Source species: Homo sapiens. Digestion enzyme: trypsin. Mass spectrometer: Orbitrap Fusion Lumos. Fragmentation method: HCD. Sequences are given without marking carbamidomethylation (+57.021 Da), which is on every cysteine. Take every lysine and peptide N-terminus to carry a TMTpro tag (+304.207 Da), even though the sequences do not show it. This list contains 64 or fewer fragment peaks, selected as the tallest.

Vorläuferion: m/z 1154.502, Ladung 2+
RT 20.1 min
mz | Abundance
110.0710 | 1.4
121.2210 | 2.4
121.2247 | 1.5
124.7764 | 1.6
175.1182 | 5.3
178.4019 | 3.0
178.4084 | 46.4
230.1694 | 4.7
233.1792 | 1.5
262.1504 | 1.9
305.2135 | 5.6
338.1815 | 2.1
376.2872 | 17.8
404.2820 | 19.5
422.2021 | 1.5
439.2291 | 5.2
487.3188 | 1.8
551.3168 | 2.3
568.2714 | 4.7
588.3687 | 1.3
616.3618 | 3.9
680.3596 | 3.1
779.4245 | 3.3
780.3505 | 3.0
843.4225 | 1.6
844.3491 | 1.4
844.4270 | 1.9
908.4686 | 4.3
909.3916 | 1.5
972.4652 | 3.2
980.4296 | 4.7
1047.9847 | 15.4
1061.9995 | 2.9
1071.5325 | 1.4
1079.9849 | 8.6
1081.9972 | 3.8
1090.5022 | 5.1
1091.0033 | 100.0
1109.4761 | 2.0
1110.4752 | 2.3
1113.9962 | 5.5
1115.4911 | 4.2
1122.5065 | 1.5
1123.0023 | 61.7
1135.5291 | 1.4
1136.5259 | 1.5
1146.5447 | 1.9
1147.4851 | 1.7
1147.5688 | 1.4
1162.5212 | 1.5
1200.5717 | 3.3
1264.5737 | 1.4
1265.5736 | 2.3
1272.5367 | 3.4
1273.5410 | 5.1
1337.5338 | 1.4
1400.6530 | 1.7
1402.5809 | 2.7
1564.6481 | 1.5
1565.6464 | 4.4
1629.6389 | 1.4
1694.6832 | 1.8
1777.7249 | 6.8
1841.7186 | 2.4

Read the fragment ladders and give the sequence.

Precursor record: m/z 1154.502 | charge 2+ | neutral mass 2306.989 Da.

y series, reading in from the C-terminus, initial value water plus a proton (19.018):
y1 175.1182: +156.1004 = R
y2 338.1815: +163.0633 = Y
y3 439.2291: +101.0476 = T
y4 568.2714: +129.0423 = E
y6 844.3491: +276.0777 = a gap consistent with E + M(+15.99)
How far from the last y ion to MH+? 1463.65 = an unresolved gap

Here is the b series, read from the N-terminus and starting from a proton (1.007):
b1 404.2820: +403.2747 = V with the terminal +304.21
b2 551.3168: +147.0348 = M(+15.99)
b3 680.3596: +129.0428 = E
b4 843.4225: +163.0629 = Y
b5 972.4652: +129.0427 = E
b6 1135.5291: +163.0639 = Y
b7 1264.5737: +129.0446 = E

From b 1264.5737, y 844.3491 and the neutral mass: 200.08 = a gap consistent with A + E

Combined: VM(ox)EYEYE<gap 200.08><gap 276.0777>ETYR. These steps give only the mass of each gap.

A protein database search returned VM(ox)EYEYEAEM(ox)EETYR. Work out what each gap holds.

- AE: calculated 200.080, observed 200.08
- M(ox)E: calculated 276.078, observed 276.0777
Total: 2306.988 Da calculated, 2306.989 Da from the precursor.

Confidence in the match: secure
Ion assignments: 175.1182 y1 | 305.2135 cleaved tag | 338.1815 y2 | 376.2872 a1 | 404.2820 b1 | 422.2021 y3-17 | 439.2291 y3 | 487.3188 b2-64 | 551.3168 b2 | 568.2714 y4 | 616.3618 b3-64 | 680.3596 b3 | 779.4245 b4-64 | 780.3505 y6-64 | 843.4225 b4 | 844.3491 y6 | 908.4686 b5-64 | 909.3916 y7-64 | 972.4652 b5 | 980.4296 y8-64 | 1071.5325 b6-64 | 1109.4761 y9-64 | 1110.4752 y9-64 isotope | 1122.5065 p-64^2+ | 1135.5291 b6 | 1136.5259 b6 isotope | 1200.5717 b7-64 | 1264.5737 b7 | 1272.5367 y10-64 | 1273.5410 y10-64 isotope | 1400.6530 b9-64 | 1564.6481 y12-64